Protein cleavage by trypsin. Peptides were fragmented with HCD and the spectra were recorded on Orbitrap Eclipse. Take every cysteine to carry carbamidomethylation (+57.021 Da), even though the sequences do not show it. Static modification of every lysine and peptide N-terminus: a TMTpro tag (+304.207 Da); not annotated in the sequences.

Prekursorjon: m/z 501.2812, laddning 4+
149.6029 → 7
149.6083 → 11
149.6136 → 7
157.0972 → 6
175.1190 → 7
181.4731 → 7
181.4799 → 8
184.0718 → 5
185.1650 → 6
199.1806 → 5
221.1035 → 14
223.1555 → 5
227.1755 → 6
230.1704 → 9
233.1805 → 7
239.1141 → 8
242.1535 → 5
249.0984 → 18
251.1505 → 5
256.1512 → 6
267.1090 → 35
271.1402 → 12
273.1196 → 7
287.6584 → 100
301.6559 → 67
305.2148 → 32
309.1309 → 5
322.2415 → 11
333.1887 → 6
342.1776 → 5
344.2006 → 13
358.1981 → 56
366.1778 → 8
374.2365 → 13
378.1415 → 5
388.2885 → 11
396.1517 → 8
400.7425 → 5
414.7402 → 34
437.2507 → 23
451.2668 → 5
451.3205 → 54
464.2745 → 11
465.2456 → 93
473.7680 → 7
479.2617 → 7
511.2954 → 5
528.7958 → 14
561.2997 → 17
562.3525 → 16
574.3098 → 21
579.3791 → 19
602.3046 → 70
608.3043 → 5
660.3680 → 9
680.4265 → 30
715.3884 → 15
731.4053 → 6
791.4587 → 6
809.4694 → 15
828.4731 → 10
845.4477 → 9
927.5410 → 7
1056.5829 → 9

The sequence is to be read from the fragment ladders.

The neutral mass calculated from the precursor m/z 501.2812 and charge 4+ is 2001.096 Da.

y series, read from the C-terminus, beginning at water plus a proton (19.018):
y1 451.3205: +432.3027 = K(+304.21)
y2 579.3791: +128.0586 = Q
y3 680.4265: +101.0474 = T
y4 809.4694: +129.0429 = E
Gap between the last y ion and the whole peptide (MH+): 1192.63 = residues not identified by this step

Reading from the N-terminal end, the b series starts at a proton (1.007):
b1 465.2456: +464.2383 = C(+57.02) with the terminal +304.21
b2 602.3046: +137.0590 = H
b3 715.3884: +113.0838 = L/I
b4 828.4731: +113.0847 = L/I
b5 927.5410: +99.0679 = V
b6 1056.5829: +129.0419 = E

Given the precursor mass, the b ion at 1056.5829 and the y ion at 809.4694 break bonds that are 137.06 apart: H

The matched sequence, CHLLVEHETQK, has a theoretical mass of 2001.096 Da. Telling L from I takes more than these masses.

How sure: high, 99%
Fragment matches:
465.2456,b1
602.3046,b2
301.6559,b2++
358.1981,b3++
451.3205,y1
267.1090,internal EH
414.7402,b4++
305.2148,cleaved tag
680.4265,y3
437.2507,a1
574.3098,a2
579.3791,y2
249.0984,internal EH-H2O
562.3525,y2-NH3
715.3884,b3
809.4694,y4
528.7958,b6++
464.2745,b5++
828.4731,b4
1056.5829,b6
366.1778,internal VEH
239.1141,internal EH-CO
396.1517,internal EHE
479.2617,internal LVEH
473.7680,y5++
927.5410,b5
791.4587,y4-H2O
227.1755,internal LL
199.1806,internal LL-CO
251.1505,internal HL
378.1415,internal EHE-H2O
223.1555,internal HL-CO